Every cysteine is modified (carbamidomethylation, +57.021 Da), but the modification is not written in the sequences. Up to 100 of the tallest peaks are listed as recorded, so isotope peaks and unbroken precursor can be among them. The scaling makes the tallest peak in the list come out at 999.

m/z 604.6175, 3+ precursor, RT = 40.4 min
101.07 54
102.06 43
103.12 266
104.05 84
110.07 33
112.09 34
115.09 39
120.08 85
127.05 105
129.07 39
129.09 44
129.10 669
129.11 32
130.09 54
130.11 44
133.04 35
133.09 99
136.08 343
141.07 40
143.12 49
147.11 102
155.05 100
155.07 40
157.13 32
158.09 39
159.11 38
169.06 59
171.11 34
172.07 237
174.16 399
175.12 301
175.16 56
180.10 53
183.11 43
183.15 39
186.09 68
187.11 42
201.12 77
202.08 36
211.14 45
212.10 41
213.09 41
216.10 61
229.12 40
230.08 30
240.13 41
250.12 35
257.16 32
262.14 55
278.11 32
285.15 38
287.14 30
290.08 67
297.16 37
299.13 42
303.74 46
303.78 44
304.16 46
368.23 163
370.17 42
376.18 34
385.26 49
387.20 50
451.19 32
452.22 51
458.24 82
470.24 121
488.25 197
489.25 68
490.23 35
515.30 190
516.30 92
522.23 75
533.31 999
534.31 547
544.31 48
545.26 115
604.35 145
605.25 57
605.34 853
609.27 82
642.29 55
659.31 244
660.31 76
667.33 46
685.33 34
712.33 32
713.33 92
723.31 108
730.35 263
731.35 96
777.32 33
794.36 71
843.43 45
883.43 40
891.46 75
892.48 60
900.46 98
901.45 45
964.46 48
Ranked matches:
- GNIGQTNYGLANSAM(+15.99)ER (prob. 99%)
Matched intensity: 29%
Bonds covered: 12 of 16
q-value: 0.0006
Measured neutral mass: 1810.831 Da
Interpreted peaks:
y1+ 175.12
y2+ 304.16
y3+ 451.19
y4+ 522.23
y5+ 609.27
y6+ 723.31
y7+ 794.36
y9+ 964.46
b2+ 172.07
b3+ 285.15
b5+ 470.24
b7+ 685.33
y1-NH3+ 158.09
y2-NH3+ 287.14
y3-CH4SO+ 387.20
y4-CH4SO+ 458.24
y6-CH4SO+ 659.31
y7-CH4SO+ 730.35
y7-NH3+ 777.32
y8-CH4SO+ 843.43
y9-CH4SO+ 900.46
b2-NH3+ 155.05
b5-H2O+ 452.22
a3+ 257.16
immonium Q 101.07
immonium E 102.06
immonium M 104.05
immonium R-NH3 112.09
immonium R 129.11
immonium Y 136.08
y6-CH4SO+ M+1 660.31
y7-CH4SO+ M+1 731.35

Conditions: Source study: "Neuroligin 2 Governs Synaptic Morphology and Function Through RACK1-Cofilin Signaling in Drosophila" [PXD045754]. organism=Drosophila melanogaster. The sample: extract: affinity pull-down. Cleavage enzyme: trypsin. The instrument was Q Exactive, and the fragmentation method was HCD.